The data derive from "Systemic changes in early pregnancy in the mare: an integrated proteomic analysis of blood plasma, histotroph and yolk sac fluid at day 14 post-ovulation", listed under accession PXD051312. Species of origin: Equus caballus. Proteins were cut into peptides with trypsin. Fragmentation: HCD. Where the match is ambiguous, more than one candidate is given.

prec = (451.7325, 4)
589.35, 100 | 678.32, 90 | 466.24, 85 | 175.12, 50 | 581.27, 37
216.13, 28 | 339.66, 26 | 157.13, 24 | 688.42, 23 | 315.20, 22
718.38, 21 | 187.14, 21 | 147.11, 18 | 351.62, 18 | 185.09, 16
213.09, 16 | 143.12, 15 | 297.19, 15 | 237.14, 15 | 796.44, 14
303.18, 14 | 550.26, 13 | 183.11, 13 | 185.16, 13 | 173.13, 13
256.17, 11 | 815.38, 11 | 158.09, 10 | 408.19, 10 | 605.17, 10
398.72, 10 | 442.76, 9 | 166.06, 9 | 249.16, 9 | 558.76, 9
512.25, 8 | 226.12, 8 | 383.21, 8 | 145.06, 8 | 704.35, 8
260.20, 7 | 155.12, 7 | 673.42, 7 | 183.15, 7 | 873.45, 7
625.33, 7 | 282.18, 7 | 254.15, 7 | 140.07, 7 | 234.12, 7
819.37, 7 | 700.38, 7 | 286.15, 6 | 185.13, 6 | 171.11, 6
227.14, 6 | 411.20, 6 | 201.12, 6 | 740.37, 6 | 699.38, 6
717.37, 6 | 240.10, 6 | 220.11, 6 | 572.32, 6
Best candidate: KAVKNFSDVHPDYGAR [90%]
Modifications: none
Elemental formula: C80H122N24O24
Calculated mass: 1802.9064 Da
Mass error: -3.0 ppm
Share of listed intensity explained: 39%
Bond coverage: 7 of 15
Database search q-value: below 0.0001
From protein: Catalase (CAT, F7D854)
Residues: 513-528
Protein's organism: Equus caballus
Neutral mass: 1802.901 Da
Order not shown by the fragments: K1-F6, S7-V9, G14-A15
Fragment ions: 678.32 -> y6, 466.24 -> y4, 175.12 -> y1, 581.27 -> y5, 339.66 -> y6(2+), 688.42 -> b6, 303.18 -> y3, 183.11 -> b2-NH3, 815.38 -> y7, 158.09 -> y1-NH3, 408.19 -> y7(2+), 558.76 -> y10(2+), 873.45 -> b8-NH3, 282.18 -> b3-NH3, 286.15 -> y3-NH3